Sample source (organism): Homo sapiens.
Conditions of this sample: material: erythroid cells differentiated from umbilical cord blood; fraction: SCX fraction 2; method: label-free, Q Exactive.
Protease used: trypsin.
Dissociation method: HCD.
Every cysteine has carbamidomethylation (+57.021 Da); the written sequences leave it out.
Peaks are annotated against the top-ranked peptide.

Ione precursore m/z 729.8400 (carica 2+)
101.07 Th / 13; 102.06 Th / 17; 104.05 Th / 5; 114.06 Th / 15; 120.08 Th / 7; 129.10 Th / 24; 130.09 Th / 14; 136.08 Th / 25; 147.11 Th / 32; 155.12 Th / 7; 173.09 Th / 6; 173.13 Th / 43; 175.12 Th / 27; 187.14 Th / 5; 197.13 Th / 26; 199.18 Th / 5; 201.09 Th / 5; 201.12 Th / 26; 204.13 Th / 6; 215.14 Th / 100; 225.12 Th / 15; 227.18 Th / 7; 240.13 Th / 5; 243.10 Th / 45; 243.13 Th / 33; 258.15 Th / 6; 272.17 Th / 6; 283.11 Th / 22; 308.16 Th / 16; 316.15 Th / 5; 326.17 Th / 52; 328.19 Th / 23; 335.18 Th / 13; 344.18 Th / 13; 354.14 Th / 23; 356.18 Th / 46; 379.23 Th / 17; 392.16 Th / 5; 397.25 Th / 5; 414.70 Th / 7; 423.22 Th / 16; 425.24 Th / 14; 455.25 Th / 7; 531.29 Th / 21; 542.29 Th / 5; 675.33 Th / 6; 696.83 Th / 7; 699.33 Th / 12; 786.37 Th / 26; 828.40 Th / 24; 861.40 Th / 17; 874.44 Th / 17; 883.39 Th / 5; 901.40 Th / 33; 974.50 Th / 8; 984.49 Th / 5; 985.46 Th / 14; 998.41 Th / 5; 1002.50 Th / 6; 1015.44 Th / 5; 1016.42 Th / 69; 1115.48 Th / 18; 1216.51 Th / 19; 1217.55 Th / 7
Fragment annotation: y1 +K = 147.11; y3 +FE = 423.22; y5 +FE = 699.33; y6 +S = 786.37; y7 +N[+0.9840] = 901.40; y8 +D = 1016.42; y9 +V = 1115.48; b2 +EL = 243.13; b3 +T = 344.18; y1-H2O = 129.10; y1-NH3 = 130.09; y2-H2O = 258.15; y7-H2O = 883.39; y8-H2O = 998.41; b2-H2O = 225.12; b3-H2O = 326.17; b4-H2O = 425.24; a1 = 102.06; a2 = 215.14; int. TV-CO = 173.13; int. TV = 201.12; int. TVD = 316.15; immonium F = 120.08
Candidate: ELTVDN[+0.9840]SFEFEK, confident, 99%
Elemental formula: C65H95N13O25
Error: +6.3 ppm
Protein: Probable ribosome biogenesis protein RLP24 (RSL24D1, Q9UHA3)
Protein positions: 62-73
Protein's organism: Homo sapiens
Measured neutral mass: 1457.665 Da
Order not fixed by the main ion series: E1-L2, F8-E9, F10-E11